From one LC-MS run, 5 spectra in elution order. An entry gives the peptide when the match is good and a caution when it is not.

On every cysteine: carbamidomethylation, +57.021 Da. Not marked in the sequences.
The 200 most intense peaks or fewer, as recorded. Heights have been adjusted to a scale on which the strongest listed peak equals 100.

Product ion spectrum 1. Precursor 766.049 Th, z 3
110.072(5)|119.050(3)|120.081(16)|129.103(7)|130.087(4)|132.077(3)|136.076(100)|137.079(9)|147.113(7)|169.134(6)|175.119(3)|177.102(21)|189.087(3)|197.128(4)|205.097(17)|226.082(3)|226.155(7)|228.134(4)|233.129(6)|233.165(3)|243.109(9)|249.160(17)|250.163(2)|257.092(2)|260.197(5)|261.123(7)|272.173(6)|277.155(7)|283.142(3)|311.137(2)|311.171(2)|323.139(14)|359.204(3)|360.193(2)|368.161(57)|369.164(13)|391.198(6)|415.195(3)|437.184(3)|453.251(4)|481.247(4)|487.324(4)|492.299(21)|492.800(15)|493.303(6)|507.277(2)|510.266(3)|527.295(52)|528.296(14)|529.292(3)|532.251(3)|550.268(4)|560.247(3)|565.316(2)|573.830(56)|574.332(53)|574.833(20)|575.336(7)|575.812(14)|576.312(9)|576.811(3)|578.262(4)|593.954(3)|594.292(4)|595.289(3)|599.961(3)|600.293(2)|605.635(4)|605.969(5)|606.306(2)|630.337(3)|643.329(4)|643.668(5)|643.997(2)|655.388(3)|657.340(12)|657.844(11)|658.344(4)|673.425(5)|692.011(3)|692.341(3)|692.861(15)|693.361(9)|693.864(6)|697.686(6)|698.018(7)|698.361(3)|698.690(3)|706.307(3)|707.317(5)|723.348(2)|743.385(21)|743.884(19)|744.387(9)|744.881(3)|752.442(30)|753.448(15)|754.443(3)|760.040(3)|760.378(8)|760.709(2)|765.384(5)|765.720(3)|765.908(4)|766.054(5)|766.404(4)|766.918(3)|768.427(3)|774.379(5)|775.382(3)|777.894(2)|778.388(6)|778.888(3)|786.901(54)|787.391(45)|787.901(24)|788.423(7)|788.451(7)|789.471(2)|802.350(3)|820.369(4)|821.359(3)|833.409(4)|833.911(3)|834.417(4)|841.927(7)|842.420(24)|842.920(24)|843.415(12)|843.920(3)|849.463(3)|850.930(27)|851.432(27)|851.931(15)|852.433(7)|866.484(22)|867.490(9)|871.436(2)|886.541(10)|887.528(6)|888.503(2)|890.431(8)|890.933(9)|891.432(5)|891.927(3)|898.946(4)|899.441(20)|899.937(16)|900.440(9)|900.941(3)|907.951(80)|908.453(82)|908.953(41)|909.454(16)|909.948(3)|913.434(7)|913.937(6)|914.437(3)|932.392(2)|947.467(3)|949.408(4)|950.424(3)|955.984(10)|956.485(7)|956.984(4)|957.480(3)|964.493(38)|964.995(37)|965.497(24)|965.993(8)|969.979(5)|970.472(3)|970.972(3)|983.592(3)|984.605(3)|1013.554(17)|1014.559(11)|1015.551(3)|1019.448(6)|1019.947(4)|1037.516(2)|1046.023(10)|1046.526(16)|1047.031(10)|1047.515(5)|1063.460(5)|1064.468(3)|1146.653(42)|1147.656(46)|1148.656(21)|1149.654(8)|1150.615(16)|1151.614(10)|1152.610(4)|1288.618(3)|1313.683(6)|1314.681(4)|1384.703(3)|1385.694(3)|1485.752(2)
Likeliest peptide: GFYLNQSTAYHFNPKPASPR as its M+1 isotope - 0.90
Stretches of unproven order: G1-F2, P16-A17
Annotated peaks:
110.072 → immonium H
120.081 → immonium F
136.076 → immonium Y
137.079 → immonium Y iso1
175.119 → y1
177.102 → a2
189.087 → internal-ST
205.097 → b2
226.155 → internal-PK
228.134 → internal-LN
243.109 → internal-NQ
249.160 → internal-YL-CO
250.163 → internal-YL-CO iso1
272.173 → y2
277.155 → internal-YL
283.142 → internal-FY-CO
311.137 → internal-FY
359.204 → y3
368.161 → b3
369.164 → b3 iso1
391.198 → internal-YLN
453.251 → a4
481.247 → b4
507.277 → y9 2+
510.266 → y5-NH3
527.295 → y5
528.296 → y5 iso1
575.812 → y10 2+
576.312 → y10 2+ iso1
576.811 → y10 2+ iso2
578.262 → b5-NH3
643.329 → y17 3+
643.668 → y17 3+ iso1
643.997 → y17 3+ iso2
655.388 → y6
657.340 → y11 2+
657.844 → y11 2+ iso1
658.344 → y11 2+ iso2
692.861 → y12 2+
693.361 → y12 2+ iso1
693.864 → y12 2+ iso2
697.686 → y18 3+
698.018 → y18 3+ iso1
723.348 → b6
743.385 → y13 2+
743.884 → y13 2+ iso1
744.387 → y13 2+ iso2
744.881 → y13 2+ iso3
752.442 → y7
753.448 → y7 iso1
760.040 → prec-NH3 3+
760.378 → prec-NH3 3+ iso1
760.709 → prec-NH3 3+ iso2
765.720 → prec 3+
766.054 → prec 3+ iso1
777.894 → y14-H2O 2+
778.388 → y14-NH3 2+
778.888 → y14-NH3 2+ iso1
786.901 → y14 2+
841.927 → y15-H2O 2+
842.420 → y15-NH3 2+
842.920 → y15-NH3 2+ iso1
843.415 → y15-NH3 2+ iso2
843.920 → y15-NH3 2+ iso3
849.463 → y8-NH3
850.930 → y15 2+
851.432 → y15 2+ iso1
851.931 → y15 2+ iso2
852.433 → y15 2+ iso3
866.484 → y8
867.490 → y8 iso1
898.946 → y16-H2O 2+
899.441 → y16-NH3 2+
899.937 → y16-NH3 2+ iso1
900.440 → y16-NH3 2+ iso2
900.941 → y16-NH3 2+ iso3
907.951 → y16 2+
908.453 → y16 2+ iso1
908.953 → y16 2+ iso2
909.454 → y16 2+ iso3
955.984 → y17-NH3 2+
956.485 → y17-NH3 2+ iso1
956.984 → y17-NH3 2+ iso2
957.480 → y17-NH3 2+ iso3
964.493 → y17 2+
964.995 → y17 2+ iso1
965.497 → y17 2+ iso2
965.993 → y17 2+ iso3
1013.554 → y9
1014.559 → y9 iso1
1037.516 → y18-NH3 2+
1046.023 → y18 2+
1046.526 → y18 2+ iso1
1047.031 → y18 2+ iso2
1150.615 → y10
1151.614 → y10 iso1
1152.610 → y10 iso2
1313.683 → y11
1314.681 → y11 iso1
1384.703 → y12
1485.752 → y13

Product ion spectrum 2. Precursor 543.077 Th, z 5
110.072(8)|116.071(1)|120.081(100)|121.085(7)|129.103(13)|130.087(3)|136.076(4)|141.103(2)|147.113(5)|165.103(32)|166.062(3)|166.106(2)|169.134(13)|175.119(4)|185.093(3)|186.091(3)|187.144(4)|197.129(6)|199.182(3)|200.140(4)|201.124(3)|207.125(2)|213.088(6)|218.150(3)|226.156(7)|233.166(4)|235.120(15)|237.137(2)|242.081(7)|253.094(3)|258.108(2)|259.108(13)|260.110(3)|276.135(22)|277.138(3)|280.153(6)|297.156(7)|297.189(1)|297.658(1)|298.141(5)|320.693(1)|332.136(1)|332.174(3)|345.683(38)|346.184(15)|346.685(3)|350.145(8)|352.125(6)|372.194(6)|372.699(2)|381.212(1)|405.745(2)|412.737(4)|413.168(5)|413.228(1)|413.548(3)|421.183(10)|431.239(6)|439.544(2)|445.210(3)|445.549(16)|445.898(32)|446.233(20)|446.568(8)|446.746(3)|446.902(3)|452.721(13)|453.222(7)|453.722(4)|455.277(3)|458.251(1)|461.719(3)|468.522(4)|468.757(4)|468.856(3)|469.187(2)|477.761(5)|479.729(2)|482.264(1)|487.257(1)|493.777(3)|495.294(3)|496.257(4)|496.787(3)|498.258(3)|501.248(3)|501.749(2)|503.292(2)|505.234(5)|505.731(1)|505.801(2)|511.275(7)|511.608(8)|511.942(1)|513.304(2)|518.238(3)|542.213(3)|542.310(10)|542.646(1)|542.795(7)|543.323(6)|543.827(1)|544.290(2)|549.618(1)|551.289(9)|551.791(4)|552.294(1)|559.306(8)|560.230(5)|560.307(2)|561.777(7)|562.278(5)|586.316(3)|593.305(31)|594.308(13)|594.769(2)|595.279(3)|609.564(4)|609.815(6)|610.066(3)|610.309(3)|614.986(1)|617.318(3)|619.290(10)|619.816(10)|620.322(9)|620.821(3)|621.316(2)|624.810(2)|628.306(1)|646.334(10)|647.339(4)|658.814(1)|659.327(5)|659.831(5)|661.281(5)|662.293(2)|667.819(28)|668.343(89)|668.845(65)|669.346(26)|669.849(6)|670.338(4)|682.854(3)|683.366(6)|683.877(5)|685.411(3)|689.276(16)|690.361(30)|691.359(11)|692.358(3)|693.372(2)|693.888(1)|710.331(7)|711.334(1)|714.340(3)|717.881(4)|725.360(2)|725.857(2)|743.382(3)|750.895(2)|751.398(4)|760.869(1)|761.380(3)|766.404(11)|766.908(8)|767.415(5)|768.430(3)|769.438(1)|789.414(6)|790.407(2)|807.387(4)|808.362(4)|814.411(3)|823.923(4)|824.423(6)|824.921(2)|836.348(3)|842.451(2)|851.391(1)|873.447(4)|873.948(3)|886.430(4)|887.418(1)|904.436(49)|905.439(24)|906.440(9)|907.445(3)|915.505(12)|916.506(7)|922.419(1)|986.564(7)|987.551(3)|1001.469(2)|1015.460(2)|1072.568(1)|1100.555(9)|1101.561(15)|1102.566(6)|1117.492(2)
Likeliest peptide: FQPPHVQMVDPVPHDAPKPPGYTR as its M+1 isotope - 0.90
Stretches of unproven order: F1-Q2, P3-M8, P17-K18, G21-T23
Annotated peaks:
110.072 → immonium H
120.081 → immonium F
121.085 → immonium F iso1
136.076 → immonium Y
169.134 → internal-PV-CO
175.119 → y1
185.093 → internal-DP-CO
197.129 → internal-PV
207.125 → internal-PH-CO
213.088 → internal-DP
226.156 → internal-PK
235.120 → internal-PH
237.137 → internal-HV
253.094 → internal-HD
259.108 → b2-NH3
260.110 → b2-NH3 iso1
276.135 → b2
277.138 → b2 iso1
297.156 → y5 2+
297.658 → y5 2+ iso1
332.174 → internal-PPH
345.683 → y6 2+
346.184 → y6 2+ iso1
346.685 → y6 2+ iso2
350.145 → internal-PHD
413.548 → y11 3+
421.183 → internal-PHDA
431.239 → internal-PPHV
445.898 → y12 3+
446.233 → y12 3+ iso1
446.568 → y12 3+ iso2
446.902 → y12 3+ iso3
458.251 → y8 2+
493.777 → y9 2+
496.257 → y4
511.275 → y14 3+
511.608 → y14 3+ iso1
511.942 → y14 3+ iso2
518.238 → internal-PHDAP
549.618 → y15 3+
551.289 → y10 2+
551.791 → y10 2+ iso1
552.294 → y10 2+ iso2
593.305 → y5
594.308 → y5 iso1
619.816 → y11 2+
620.322 → y11 2+ iso1
620.821 → y11 2+ iso2
646.334 → internal-PHDAPK
647.339 → internal-PHDAPK iso1
668.343 → y12 2+
668.845 → y12 2+ iso1
669.346 → y12 2+ iso2
669.849 → y12 2+ iso3
690.361 → y6
691.359 → y6 iso1
692.358 → internal-PHVQMV
717.881 → y13 2+
766.404 → y14 2+
766.908 → y14 2+ iso1
767.415 → y14 2+ iso2
823.923 → y15 2+
824.423 → y15 2+ iso1
824.921 → y15 2+ iso2
873.447 → y16 2+
873.948 → y16 2+ iso1
915.505 → y8
916.506 → y8 iso1
1101.561 → y10
1102.566 → y10 iso1

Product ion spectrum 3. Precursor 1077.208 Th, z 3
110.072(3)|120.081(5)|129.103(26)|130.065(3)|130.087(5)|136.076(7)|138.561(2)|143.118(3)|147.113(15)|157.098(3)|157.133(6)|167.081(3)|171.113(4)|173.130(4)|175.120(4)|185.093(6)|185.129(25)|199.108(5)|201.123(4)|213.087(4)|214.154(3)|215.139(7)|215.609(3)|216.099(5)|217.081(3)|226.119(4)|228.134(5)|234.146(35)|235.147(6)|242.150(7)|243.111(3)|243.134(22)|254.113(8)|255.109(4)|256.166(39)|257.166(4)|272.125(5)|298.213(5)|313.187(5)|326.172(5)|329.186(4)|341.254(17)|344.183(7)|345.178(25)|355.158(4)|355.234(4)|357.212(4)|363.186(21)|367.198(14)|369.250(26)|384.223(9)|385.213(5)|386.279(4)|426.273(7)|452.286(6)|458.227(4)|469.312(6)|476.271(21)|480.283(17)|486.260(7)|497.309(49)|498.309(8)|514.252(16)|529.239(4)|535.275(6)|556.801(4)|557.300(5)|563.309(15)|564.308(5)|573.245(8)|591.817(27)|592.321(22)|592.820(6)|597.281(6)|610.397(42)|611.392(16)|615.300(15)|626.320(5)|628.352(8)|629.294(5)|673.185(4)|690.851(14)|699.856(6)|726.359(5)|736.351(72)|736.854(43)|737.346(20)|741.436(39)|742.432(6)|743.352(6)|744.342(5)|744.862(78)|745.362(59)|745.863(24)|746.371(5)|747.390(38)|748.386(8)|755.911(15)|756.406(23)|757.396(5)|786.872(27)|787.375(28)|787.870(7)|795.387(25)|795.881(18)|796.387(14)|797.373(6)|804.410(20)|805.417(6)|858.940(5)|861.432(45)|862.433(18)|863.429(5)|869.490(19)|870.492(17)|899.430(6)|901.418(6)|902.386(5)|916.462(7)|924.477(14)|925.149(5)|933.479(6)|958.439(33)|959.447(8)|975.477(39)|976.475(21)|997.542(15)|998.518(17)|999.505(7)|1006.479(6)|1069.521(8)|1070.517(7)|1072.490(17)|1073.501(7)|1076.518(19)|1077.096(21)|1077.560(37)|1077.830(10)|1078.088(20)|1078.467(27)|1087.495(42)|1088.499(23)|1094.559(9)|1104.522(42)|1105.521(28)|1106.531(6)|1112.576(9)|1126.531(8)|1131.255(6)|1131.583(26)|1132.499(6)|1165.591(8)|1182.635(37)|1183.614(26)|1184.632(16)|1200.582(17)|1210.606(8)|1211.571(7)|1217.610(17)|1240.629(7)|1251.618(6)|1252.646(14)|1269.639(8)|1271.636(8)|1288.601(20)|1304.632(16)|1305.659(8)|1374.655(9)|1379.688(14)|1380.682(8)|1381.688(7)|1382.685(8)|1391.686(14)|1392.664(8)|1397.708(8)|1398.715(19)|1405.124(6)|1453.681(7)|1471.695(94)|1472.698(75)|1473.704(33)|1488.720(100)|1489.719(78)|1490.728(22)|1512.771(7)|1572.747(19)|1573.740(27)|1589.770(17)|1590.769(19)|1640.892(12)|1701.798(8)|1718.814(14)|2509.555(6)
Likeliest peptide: LAALQLMQQN(+0.98)ASQLETPSSLENGGPSSLESK - 0.50; alternatively LAALQLMQQNASQLETPSSLENGGPSSLESK as its M+1 isotope - 0.35; alternatively LAALQLMQQNASQ(+0.98)LETPSSLENGGPSSLESK - 0.05
Annotated peaks, taking the likeliest candidate:
129.103 → y1-H2O
130.087 → y1-NH3
147.113 → y1
157.098 → internal-PS-CO
157.133 → a2
167.081 → internal-PS-H2O
171.113 → internal-TP-CO
173.130 → internal-SL-CO
185.093 → internal-PS
185.129 → b2
199.108 → internal-TP
201.123 → internal-SL
214.154 → internal-LQ-CO
215.139 → internal-LE-CO
216.099 → internal-SQ
217.081 → internal-ES
234.146 → y2
235.147 → y2 iso1
242.150 → internal-LQ
243.134 → internal-LE
254.113 → internal-PSS-H2O
256.166 → b3
272.125 → internal-PSS
313.187 → internal-ALQ
326.172 → internal-LET-H2O
341.254 → a4
344.183 → internal-LET
345.178 → y3-H2O
355.234 → internal-LQL
363.186 → y3
369.250 → b4
384.223 → internal-AALQ
426.273 → internal-ALQL
458.227 → internal-SQLE
469.312 → a5
476.271 → y4
480.283 → b5-NH3
497.309 → b5
498.309 → b5 iso1
514.252 → internal-PSSLE
563.309 → y5
564.308 → y5 iso1
610.397 → b6
736.351 → y15-NH3 2+
736.854 → y15-NH3 2+ iso1
741.436 → b7
744.862 → y15 2+
745.362 → y15 2+ iso1
745.863 → y15 2+ iso2
746.371 → y15 2+ iso3
747.390 → y7
748.386 → y7 iso1
786.872 → y16-NH3 2+
787.375 → y16-NH3 2+ iso1
787.870 → y16-NH3 2+ iso2
795.387 → y16 2+
804.410 → y8
805.417 → y8 iso1
861.432 → y9
862.433 → y9 iso1
863.429 → y9 iso2
869.490 → b8
870.492 → b8 iso1
916.462 → y18 2+
958.439 → y10-NH3
959.447 → y10-NH3 iso1
975.477 → y10
976.475 → y10 iso1
997.542 → b9
1087.495 → y11-NH3
1088.499 → y11-NH3 iso1
1094.559 → b10-H2O
1104.522 → y11
1105.521 → y11 iso1
1106.531 → y11 iso2
1112.576 → b10
1165.591 → b11-H2O
1183.614 → b11
1200.582 → y12-NH3
1217.610 → y12
1252.646 → b12-H2O
1304.632 → y13
1374.655 → y14-NH3
1398.715 → b13
1471.695 → y15-NH3
1472.698 → y15-NH3 iso1
1473.704 → y15-NH3 iso2
1488.720 → y15
1489.719 → y15 iso1
1490.728 → y15 iso2
1572.747 → y16-NH3
1573.740 → y16-NH3 iso1
1589.770 → y16
1590.769 → y16 iso1
1701.798 → y17-NH3
1718.814 → y17

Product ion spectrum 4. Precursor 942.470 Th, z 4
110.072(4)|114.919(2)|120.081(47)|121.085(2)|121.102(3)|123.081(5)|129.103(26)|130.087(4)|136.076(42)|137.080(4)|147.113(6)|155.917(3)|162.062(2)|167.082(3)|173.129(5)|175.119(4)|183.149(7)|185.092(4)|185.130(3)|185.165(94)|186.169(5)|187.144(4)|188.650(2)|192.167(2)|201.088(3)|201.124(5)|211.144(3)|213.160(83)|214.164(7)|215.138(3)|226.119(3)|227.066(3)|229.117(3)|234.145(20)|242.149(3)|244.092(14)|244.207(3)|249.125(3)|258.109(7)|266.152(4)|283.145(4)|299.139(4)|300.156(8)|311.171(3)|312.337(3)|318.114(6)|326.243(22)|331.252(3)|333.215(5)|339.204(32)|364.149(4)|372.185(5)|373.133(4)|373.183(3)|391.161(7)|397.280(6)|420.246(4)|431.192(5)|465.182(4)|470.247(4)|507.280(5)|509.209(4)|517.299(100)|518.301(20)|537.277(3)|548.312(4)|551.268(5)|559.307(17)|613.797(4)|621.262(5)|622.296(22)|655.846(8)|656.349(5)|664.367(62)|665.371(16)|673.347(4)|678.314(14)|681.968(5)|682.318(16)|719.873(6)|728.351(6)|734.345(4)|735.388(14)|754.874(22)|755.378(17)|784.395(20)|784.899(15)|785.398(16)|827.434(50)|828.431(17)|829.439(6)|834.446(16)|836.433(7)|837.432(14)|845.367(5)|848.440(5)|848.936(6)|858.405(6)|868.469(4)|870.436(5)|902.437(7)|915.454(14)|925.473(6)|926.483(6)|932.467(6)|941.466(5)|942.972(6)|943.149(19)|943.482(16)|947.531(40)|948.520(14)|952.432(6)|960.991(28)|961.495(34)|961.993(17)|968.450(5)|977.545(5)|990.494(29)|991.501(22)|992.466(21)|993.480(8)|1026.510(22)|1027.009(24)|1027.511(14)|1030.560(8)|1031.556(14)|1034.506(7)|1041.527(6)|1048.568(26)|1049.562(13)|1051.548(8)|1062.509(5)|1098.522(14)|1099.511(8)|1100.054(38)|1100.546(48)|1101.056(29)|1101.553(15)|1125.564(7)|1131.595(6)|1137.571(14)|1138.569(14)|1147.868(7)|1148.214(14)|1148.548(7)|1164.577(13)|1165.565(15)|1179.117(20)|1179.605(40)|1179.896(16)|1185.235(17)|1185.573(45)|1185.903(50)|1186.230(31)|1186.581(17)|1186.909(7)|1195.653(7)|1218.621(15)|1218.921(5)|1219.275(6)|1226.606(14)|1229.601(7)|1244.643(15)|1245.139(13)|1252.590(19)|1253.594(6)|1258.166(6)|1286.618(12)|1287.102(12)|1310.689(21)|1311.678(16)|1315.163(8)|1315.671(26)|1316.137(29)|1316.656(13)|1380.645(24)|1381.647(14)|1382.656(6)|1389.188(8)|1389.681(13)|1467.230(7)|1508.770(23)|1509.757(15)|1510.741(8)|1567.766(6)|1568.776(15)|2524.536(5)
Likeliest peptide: IVIAGNHELTFDQEFMADLIKQDFYYFPSVSK as its M+1 isotope - 0.90
Stretches of unproven order: I1-V2, G5-E8, D18-I20
Annotated peaks:
110.072 → immonium H
120.081 → immonium F
121.085 → immonium F iso1
129.103 → y1-H2O
130.087 → y1-NH3
136.076 → immonium Y
137.080 → immonium Y iso1
147.113 → y1
167.082 → internal-PS-H2O
185.092 → internal-PS
185.130 → internal-IA
185.165 → a2
186.169 → a2 iso1
187.144 → internal-LT-CO
201.124 → internal-DL-CO
213.160 → b2
214.164 → b2 iso1
215.138 → internal-LT
229.117 → internal-DL
234.145 → y2
242.149 → internal-IAG
244.092 → internal-DQ
249.125 → internal-TF
258.109 → internal-QE
300.156 → internal-ADL
318.114 → internal-MAD
326.243 → b3
333.215 → y3
364.149 → internal-TFD
372.185 → internal-KQD
373.133 → internal-DQE
391.161 → internal-FDQ
397.280 → b4
420.246 → y4
465.182 → internal-FMAD
517.299 → y5
518.301 → y5 iso1
655.846 → b12 2+
656.349 → b12 2+ iso1
664.367 → y6
665.371 → y6 iso1
682.318 → y11-NH3 2+
719.873 → b13 2+
754.874 → y12 2+
755.378 → y12 2+ iso1
784.395 → b14 2+
784.899 → b14 2+ iso1
785.398 → b14 2+ iso2
827.434 → y7
828.431 → y7 iso1
829.439 → y7 iso2
834.446 → b8
925.473 → y15 2+
947.531 → b9
960.991 → y16 2+
961.495 → y16 2+ iso1
961.993 → y16 2+ iso2
990.494 → y8
991.501 → y8 iso1
1026.510 → y17 2+
1027.009 → y17 2+ iso1
1027.511 → y17 2+ iso2
1030.560 → b10-H2O
1031.556 → b10-NH3
1048.568 → b10
1049.562 → b10 iso1
1100.054 → y18 2+
1100.546 → y18 2+ iso1
1101.056 → y18 2+ iso2
1101.553 → y18 2+ iso3
1137.571 → y9
1138.569 → y9 iso1
1164.577 → y19 2+
1185.235 → y30 3+
1185.573 → y30 3+ iso1
1185.903 → y30 3+ iso2
1186.230 → y30 3+ iso3
1195.653 → b11
1252.590 → y10
1253.594 → y10 iso1
1310.689 → b12
1315.163 → b23 2+
1315.671 → b23 2+ iso1
1380.645 → y11
1381.647 → y11 iso1
1382.656 → y11 iso2
1567.766 → b14
1568.776 → b14 iso1

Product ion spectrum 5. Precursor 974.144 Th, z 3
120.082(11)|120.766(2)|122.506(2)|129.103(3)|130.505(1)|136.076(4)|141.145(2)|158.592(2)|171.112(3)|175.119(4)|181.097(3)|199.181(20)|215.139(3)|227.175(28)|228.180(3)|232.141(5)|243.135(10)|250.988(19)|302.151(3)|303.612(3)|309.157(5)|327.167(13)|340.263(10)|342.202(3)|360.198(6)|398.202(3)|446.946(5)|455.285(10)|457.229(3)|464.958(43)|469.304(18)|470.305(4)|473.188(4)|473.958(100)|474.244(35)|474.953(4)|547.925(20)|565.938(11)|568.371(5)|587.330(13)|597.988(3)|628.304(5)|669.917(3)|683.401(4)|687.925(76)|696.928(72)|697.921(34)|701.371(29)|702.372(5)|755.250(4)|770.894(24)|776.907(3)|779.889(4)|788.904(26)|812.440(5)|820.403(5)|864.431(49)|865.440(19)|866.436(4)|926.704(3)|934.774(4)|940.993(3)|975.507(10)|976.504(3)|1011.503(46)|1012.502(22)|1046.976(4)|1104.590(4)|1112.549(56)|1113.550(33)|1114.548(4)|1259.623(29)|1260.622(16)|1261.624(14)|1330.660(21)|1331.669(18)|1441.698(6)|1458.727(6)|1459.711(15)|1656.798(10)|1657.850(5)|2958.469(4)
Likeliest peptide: LIIEVDEYSSNPTQAFTFYNINQGR as its M+1 isotope - 0.85; alternatively LIIEVDEYSSN(+0.98)PTQAFTFYNINQGR - 0.05
The 1 Da shift has two readings: isotope or deamidation.
Stretches of unproven order: Y8-N11, P12-T13
Annotated peaks, taking the likeliest candidate:
120.082 → immonium F
136.076 → immonium Y
175.119 → y1
199.181 → a2
215.139 → internal-IE-CO
227.175 → b2
228.180 → b2 iso1
232.141 → y2
243.135 → internal-IE
309.157 → internal-PTQ-H2O
327.167 → internal-PTQ
340.263 → b3
342.202 → internal-IEV
360.198 → y3
398.202 → internal-PTQA
455.285 → internal-IIEV
457.229 → internal-IEVD
469.304 → b4
470.305 → b4 iso1
473.188 → internal-EVDE
474.244 → y4
568.371 → b5
587.330 → y5
683.401 → b6
701.371 → y6
702.372 → y6 iso1
812.440 → b7
820.403 → y14-NH3 2+
864.431 → y7
865.440 → y7 iso1
866.436 → y7 iso2
1011.503 → y8
1012.502 → y8 iso1
1112.549 → y9
1113.550 → y9 iso1
1114.548 → y9 iso2
1259.623 → y10
1260.622 → y10 iso1
1261.624 → y10 iso2
1330.660 → y11
1331.669 → y11 iso1
1441.698 → y12-NH3
1458.727 → y12
1656.798 → y14

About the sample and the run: Sample from Homo sapiens. The protease here was trypsin. The fragments were produced by HCD.